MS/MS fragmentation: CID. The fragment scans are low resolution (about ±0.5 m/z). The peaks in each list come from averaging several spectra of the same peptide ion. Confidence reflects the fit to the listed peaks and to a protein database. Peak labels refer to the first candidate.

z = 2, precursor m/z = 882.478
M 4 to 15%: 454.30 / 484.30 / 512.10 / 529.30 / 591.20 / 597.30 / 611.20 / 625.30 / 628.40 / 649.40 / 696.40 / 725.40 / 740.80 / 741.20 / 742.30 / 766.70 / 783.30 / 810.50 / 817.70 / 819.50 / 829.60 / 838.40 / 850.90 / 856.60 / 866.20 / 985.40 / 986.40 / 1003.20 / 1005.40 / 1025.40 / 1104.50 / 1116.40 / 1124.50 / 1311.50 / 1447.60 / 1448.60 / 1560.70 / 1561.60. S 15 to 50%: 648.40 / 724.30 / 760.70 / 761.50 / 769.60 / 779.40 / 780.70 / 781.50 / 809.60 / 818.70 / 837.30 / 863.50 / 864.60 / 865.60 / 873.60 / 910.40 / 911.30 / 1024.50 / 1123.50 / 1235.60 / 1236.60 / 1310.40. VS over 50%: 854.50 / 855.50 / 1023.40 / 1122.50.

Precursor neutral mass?
The calculation (m/z − 1.00728) × 2 returns 1762.941 Da.

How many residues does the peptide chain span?
The peptide has 16 residues.

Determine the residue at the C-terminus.
Lysine (K)

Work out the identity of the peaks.
454.30 -> y4, 512.10 -> b5-NH3 or y9 2+, 529.30 -> b5, 591.20 -> y5, 625.30 -> b6-NH3, 648.40 -> y6, 649.40 -> y6 isotope, 724.30 -> b13 2+ or b7-NH3, 740.80 -> y13 2+, 769.60 -> y14 2+, 779.40 -> y7, 809.60 -> b15 2+, 854.50 -> b8, 855.50 -> b8 isotope, 873.60 -> prec-H2O 2+, 910.40 -> y8, 911.30 -> y8 isotope, 985.40 -> b9, 1023.40 -> y9, 1024.50 -> y9 isotope, 1104.50 -> y10-H2O, 1116.40 -> b10, 1122.50 -> y10, 1123.50 -> y10 isotope, 1235.60 -> y11, 1236.60 -> y11 isotope, 1447.60 -> b13, 1448.60 -> b13 isotope, 1560.70 -> b14, 1561.60 -> b14 isotope

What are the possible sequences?
LLGNMIVIMMGHHLGK (99%)